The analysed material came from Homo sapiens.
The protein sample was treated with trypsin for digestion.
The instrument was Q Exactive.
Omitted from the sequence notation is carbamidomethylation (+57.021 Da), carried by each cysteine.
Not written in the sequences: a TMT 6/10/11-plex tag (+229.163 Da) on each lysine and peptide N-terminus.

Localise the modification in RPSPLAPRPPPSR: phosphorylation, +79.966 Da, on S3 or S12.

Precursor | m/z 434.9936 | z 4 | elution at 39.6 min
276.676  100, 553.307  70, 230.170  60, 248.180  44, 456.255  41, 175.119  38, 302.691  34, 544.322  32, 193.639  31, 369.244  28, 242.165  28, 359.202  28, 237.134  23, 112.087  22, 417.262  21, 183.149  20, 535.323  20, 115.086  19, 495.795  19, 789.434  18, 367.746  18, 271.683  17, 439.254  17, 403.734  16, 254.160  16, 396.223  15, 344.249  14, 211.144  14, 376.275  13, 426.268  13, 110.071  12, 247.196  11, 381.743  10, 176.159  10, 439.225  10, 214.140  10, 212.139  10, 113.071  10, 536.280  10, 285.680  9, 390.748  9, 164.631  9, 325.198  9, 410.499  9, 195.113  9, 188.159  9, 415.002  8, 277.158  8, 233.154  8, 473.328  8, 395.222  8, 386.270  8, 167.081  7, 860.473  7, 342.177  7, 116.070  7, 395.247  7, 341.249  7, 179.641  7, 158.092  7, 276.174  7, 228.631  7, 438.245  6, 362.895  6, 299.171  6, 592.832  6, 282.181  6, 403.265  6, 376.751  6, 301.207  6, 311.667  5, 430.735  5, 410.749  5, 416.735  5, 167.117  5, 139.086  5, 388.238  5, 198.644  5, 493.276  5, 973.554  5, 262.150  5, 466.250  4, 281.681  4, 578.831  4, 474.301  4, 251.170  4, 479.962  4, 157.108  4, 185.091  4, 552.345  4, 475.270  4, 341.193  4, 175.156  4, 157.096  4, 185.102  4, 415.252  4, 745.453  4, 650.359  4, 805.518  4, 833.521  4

The modification sits at S3, so the peptide is RPS[+79.9663]PLAPRPPPSR. Compatible with y3 at 359.202, y4 at 456.255 and y5 at 553.307: S3. Not compatible: S12.

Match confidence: confident
Explained peaks: imm R-NH3 = 112.087; internal PS-CO = 157.096; y1-H2O = 157.108; y1-NH3 = 158.092; internal PS-H2O = 167.081; internal PP-CO = 167.117; y1 = 175.119; internal PL-CO = 183.149; internal PS = 185.091; b1++ = 193.639; internal PP = 195.113; internal PL = 211.144; y4++ = 228.631; intact tag = 230.170; b2++ = 242.165; internal PR = 254.160; y2 = 262.150; b3-H3PO4++ = 276.676; y5++ = 277.158; internal PLA = 282.181; internal APR = 325.198; y3-H2O = 341.193; y3-NH3 = 342.177; y3 = 359.202; b5-H3PO4++ = 381.743; b1 = 386.270; y7-NH3++ = 395.222; y7++ = 403.734; p-H3PO4++++ = 410.499; p-H3PO4++++ iso1 = 410.749; b6-H3PO4++ = 417.262; b5++ = 430.735; y4-H2O = 438.245; y4-NH3 = 439.225; y8++ = 439.254; y4 = 456.255; b6++ = 466.250; y9++ = 495.795; y5-NH3 = 536.280; y10++ = 544.322; b3-H3PO4 = 552.345; y5 = 553.307; y11-H3PO4++ = 578.831; b8++ = 592.832; y7-NH3 = 789.434; b6-H3PO4 = 833.521; y9-NH3 = 973.554